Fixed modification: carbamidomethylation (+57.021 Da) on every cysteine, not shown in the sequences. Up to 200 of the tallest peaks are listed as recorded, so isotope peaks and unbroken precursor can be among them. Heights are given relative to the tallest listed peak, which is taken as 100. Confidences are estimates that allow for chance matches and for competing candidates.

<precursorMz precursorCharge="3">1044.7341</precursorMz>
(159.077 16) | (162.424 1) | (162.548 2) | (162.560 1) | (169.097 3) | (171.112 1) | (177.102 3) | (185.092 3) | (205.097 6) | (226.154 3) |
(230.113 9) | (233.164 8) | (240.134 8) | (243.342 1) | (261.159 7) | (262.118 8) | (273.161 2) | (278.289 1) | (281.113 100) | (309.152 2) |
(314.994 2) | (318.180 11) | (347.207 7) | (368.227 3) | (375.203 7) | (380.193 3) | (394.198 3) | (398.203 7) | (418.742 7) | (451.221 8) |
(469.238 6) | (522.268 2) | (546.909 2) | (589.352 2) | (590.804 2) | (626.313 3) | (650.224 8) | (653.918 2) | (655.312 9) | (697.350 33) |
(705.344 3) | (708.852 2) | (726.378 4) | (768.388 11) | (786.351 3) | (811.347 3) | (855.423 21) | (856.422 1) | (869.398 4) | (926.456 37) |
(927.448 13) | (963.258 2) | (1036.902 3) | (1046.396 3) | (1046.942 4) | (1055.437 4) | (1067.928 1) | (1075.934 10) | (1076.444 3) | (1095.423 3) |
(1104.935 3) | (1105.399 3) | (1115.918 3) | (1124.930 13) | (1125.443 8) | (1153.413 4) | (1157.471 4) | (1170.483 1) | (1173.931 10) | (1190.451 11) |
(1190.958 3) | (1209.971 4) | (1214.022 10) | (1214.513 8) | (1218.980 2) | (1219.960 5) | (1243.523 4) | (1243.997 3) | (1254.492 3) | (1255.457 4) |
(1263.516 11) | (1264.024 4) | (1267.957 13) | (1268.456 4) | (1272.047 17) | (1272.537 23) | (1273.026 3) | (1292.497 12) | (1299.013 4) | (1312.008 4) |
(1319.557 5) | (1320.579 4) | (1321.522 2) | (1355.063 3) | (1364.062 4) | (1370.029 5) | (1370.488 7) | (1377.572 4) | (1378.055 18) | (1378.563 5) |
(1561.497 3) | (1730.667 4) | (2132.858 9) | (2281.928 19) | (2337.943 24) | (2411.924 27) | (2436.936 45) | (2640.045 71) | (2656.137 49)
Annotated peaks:
b(2)	159.08
b(3)	230.11
AAP internal	240.13
GFG internal	262.12
y(2)	281.11
b(4)-H2O	309.15
FGL internal	318.18
PAAK internal	368.23
GFGL internal	375.20
b(5)-H2O	380.19
y(3)	394.20
b(5)	398.20
y(4)	451.22
b(6)	469.24
PAAKEE internal	626.31
y(6)	655.31
b(14)++	705.34
b(8)	726.38
y(7)	786.35
b(9)	855.42
b(9) iso1	856.42
b(10)	926.46
b(21)-H3PO4++	1124.93
b(21)++	1173.93
b(22)-H3PO4++	1190.45
b(22)-H3PO4++ iso1	1190.96
b(23)-H3PO4++	1218.98
b(23)++	1267.96
b(23)++ iso1	1268.46
b(24)-H3PO4++	1292.50
b(26)-H3PO4++	1377.57
b(23)-H3PO4	2436.94
Peptide: SAAPAAKEEAPKEES(ph)EES(ph)DDDMGFGLFD - 0.99
Modified residues: phosphorylation on S15 and phosphorylation on S18
Formula: C125H188N30O58P2S
Precursor error: -2.4 ppm
Explained intensity: 41%
Measured neutral mass: 3131.180 Da
Residues the ladder does not order: S1-A2, P4-A5, K7-E8, P11-E14, S15-D21, F27-D28

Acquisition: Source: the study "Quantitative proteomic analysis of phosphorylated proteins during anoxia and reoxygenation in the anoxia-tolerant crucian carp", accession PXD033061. The sample was sourced from Carassius carassius. Sample conditions: material: brain; extract: phosphopeptides (TiO2 enrichment). Protein cleavage by trypsin. The spectra were recorded on Q Exactive.